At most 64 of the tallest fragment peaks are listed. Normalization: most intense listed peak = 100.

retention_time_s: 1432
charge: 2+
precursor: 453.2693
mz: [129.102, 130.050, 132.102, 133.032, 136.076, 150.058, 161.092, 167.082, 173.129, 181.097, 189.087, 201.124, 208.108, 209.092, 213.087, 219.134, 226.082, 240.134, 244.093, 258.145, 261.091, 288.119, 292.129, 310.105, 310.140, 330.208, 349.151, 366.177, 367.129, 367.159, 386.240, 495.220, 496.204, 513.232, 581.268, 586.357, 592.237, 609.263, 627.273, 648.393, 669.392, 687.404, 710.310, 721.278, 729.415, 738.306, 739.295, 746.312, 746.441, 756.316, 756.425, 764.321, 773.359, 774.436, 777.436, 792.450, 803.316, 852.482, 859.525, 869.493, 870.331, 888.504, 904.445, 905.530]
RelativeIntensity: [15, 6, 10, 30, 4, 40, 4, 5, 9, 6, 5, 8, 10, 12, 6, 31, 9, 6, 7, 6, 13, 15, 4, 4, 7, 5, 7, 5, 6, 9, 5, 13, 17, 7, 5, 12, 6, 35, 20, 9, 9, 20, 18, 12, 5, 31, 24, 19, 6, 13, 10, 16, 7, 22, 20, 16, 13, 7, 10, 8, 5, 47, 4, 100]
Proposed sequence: KEKTVTSL
Confidence: 99%
Mods: none | Chemical formula: C39H72N10O14 | Precursor error: +1.2 ppm | Bond coverage: 6 of 7 | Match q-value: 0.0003 | From protein: WW domain-binding protein 4 (WBP4, O75554) | Location: 338-345 | Residues the ladder does not order: T4-V5
Peak assignments: 132.102 [y1], 219.134 [y2], 648.393 [y6], 777.436 [y7], 258.145 [b2], 386.240 [b3], 586.357 [b5], 687.404 [b6], 774.436 [b7], 201.124 [y2-H2O], 240.134 [b2-H2O], 669.392 [b6-H2O], 756.425 [b7-H2O], 746.441 [a7], 905.530 [p]

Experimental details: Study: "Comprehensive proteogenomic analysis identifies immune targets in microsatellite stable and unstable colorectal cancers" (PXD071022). Source species: Homo sapiens. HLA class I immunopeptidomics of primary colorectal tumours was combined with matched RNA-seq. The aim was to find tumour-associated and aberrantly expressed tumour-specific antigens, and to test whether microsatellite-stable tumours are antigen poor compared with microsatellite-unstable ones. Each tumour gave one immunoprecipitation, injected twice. The sample: material: primary tumor tissue (large intestine); clinical group: colorectal adenocarcinoma; extract: HLA class I peptides (W6/32 immunoprecipitation). No enzymatic digestion preceded the measurement of these peptides. The instrument in this experiment was Orbitrap Ascend.